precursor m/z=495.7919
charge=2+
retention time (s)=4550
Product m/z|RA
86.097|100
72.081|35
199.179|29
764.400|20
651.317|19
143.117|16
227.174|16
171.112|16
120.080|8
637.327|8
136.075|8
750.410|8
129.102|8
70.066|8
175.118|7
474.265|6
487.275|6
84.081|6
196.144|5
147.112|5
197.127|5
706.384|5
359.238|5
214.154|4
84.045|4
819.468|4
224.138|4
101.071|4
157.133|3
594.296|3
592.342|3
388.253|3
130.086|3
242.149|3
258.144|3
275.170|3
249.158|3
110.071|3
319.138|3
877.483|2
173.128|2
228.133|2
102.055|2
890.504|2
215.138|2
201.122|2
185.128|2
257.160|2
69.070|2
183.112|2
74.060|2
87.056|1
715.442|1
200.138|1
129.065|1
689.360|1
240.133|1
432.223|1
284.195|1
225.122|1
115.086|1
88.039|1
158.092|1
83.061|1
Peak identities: 86.097 = Imm-L/I, 72.081 = Imm-V, 143.117 = a2+, 171.112 = b2+, 120.080 = Imm-F, 129.102 = y1-H2O+, 84.081 = Imm-K-NH3, 147.112 = y1+, 706.384 = y6+, 214.154 = int. LQ-CO, 84.045 = Imm-Q-NH3, 819.468 = y7+, 101.071 = Imm-Q, 157.133 = int. AL-CO, 592.342 = y5+, 388.253 = y3+, 130.086 = y1-NH3+, 242.149 = int. LQ, 258.144 = y2-NH3+, 275.170 = y2+, 319.138 = int. NGF, 228.133 = int. LN, 890.504 = y8+, 185.128 = int. AL, 257.160 = y2-H2O+, 87.056 = Imm-N, 200.138 = int. LN-CO, 689.360 = y6-NH3+, 432.223 = int. LNGF, 284.195 = b3+
Proposed sequence: VALNGFLQK selected as M+1, probability 90%
Theoretical neutral mass: 988.5706 Da | Cleavages seen: 7 of 8 | Neutral mass: 989.569 Da (M+1 peak) | Order not fixed by the main ion series: G5-F6
Probably co-isolated: ILLGGFQSR, 2+, precursor 495.79. Ions: 175.118 = y1+, 227.174 = b2+, 594.296 = y5+, 651.317 = y6+, 764.400 = y7+, 877.483 = y8+

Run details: The sample was obtained from Sparus aurata. Recorded for this sample: material: skin mucus; treatment: hypoxia. Protein digestion was performed with trypsin. Instrument | Q Exactive.